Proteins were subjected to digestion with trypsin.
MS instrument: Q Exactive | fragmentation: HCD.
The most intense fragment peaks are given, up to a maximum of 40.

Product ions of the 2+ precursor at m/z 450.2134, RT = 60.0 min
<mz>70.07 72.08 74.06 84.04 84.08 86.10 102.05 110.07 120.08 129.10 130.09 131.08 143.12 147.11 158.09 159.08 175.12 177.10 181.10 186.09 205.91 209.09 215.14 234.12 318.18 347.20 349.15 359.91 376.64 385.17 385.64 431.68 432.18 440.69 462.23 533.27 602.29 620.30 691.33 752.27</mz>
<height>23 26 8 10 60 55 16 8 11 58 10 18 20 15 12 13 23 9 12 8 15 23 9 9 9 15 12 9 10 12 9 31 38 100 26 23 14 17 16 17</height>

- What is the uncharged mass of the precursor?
  The expression (m/z − 1.00728) × 2 evaluates to 898.412 Da.

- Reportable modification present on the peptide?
  Yes. The peptide carries the following: cyclisation to pyroglutamate on the N-terminus.

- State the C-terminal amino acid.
  The residue is arginine (R).

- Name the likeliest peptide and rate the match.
  [-17.0265]-QPASADTAR
Certainty: very strong, 99%

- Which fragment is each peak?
  y_4 at 462.23; y_1 at 175.12; b_2 at 209.09; immonium P at 70.07; y_5 at 533.27; y_6 at 620.30; y_7 at 691.33; y_3 at 347.20; y_6-H2O at 602.29; a_2 at 181.10; y_1-NH3 at 158.09; b_4-H2O at 349.15; a_1 at 84.04; immonium T at 74.06

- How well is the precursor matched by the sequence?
  -2.5 ppm, based on a calculated m/z of 450.2145.

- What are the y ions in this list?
  y1, y3, y4, y5, y6 and y7.

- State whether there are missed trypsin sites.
  No site was missed.